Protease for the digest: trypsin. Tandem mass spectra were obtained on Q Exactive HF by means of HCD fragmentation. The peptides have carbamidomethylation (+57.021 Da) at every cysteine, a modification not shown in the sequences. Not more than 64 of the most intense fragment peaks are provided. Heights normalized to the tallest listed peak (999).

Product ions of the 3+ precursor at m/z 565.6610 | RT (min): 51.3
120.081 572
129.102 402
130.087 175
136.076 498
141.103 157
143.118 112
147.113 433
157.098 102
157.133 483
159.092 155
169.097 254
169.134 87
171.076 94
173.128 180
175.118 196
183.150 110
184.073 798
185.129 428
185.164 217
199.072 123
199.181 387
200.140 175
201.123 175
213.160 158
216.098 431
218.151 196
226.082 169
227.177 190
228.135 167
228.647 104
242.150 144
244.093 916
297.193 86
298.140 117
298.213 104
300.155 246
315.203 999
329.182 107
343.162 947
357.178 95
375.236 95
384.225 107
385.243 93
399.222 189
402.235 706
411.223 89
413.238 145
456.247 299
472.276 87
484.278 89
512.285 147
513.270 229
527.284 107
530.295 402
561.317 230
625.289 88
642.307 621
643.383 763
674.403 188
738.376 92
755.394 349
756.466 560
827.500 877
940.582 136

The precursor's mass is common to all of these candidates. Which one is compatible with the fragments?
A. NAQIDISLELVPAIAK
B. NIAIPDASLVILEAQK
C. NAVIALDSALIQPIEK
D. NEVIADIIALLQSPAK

Choice D (NEVIADIIALLQSPAK).

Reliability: 99%
What each peak is:
mz,ion
147.113,y1+ +K
218.151,y2+ +A
315.203,y3+ +P
402.235,y4+ +S
530.295,y5+ +Q
643.383,y6+ +L
756.466,y7+ +L
827.500,y8+ +A
940.582,y9+ +I
244.093,b2+ +NE
343.162,b3+ +V
456.247,b4+ +I
527.284,b5+ +A
642.307,b6+ +D
755.394,b7+ +I
129.102,y1-H2O+
130.087,y1-NH3+
200.140,y2-H2O+
201.123,y2-NH3+
297.193,y3-H2O+
384.225,y4-H2O+
512.285,y5-H2O+
513.270,y5-NH3+
226.082,b2-H2O+
625.289,b6-NH3+
738.376,b7-NH3+
216.098,a2+
141.103,int(PA-CO)
157.133,int(IA-CO)
169.097,int(PA)
185.129,int(IA)
185.164,int(VI-CO)
199.181,int(II-CO)
213.160,int(VI)
227.177,int(II)
242.150,int(LQ)
298.213,int(IIA)
300.155,int(IAD)
329.182,int(LQS)
399.222,int(VIAD)
413.238,int(EVIA)